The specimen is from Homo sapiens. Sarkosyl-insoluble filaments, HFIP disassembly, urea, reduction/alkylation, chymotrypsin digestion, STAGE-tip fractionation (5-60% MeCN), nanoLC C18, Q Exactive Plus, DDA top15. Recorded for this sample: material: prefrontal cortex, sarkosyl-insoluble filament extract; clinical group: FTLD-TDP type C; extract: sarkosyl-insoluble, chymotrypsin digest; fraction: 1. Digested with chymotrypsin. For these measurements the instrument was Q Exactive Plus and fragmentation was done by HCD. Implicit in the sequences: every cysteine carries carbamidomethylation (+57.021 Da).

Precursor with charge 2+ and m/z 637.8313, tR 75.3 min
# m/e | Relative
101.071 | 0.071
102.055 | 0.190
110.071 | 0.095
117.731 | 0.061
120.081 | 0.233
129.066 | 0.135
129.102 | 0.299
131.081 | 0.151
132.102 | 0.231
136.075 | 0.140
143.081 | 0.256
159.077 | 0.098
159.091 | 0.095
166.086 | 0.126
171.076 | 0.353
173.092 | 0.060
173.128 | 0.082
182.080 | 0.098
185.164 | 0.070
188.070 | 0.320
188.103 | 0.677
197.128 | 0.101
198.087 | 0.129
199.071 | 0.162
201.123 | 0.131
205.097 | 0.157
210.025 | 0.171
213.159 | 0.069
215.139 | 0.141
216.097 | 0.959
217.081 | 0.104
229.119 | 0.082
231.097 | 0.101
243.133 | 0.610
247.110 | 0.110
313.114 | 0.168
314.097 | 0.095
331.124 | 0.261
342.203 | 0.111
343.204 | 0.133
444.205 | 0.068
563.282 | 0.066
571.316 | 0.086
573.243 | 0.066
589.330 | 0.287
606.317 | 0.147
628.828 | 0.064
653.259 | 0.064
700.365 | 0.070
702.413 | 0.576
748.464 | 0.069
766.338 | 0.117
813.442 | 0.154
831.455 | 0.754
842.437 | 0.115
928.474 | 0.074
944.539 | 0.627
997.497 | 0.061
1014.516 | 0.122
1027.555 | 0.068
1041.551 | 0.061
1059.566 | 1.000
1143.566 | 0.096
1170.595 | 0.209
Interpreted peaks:
* 132.102 = y1 +L
* 589.330 = y5
* 702.413 = y6 +L
* 831.455 = y7 +E
* 944.539 = y8 +L
* 1059.566 = y9 +D
* 216.097 = b2 +NT
* 331.124 = b3 +D
* 444.205 = b4 +L
* 842.437 = b7 +ELR
* 1014.516 = b9 +AT
* 1143.566 = b10 +E
* 243.133 = y2-H2O
* 571.316 = y5-H2O
* 813.442 = y7-H2O
* 1041.551 = y9-H2O
* 198.087 = b2-H2O
* 199.071 = b2-NH3
* 313.114 = b3-H2O
* 314.097 = b3-NH3
* 997.497 = b9-NH3
* 563.282 = b10-H2O++
* 188.103 = a2
* 628.828 = precursor-H2O++
* 173.092 = internal AT
* 201.123 = internal DL-CO
* 217.081 = internal TD
* 229.119 = internal DL
* 231.097 = internal TE
* 102.055 = imm(E)
Call: NTDLELRATEL
ID confidence: 0.99
Mods: none
Monoisotopic mass: 1273.6514 Da
Precursor mass error: -2.6 ppm
Intensity explained: 64%
Bond coverage: 8 of 10
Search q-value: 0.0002
Protein: Early endosome antigen 1 (EEA1, Q15075)
Species: Homo sapiens
Order not shown by the fragments: N1-T2, A8-T9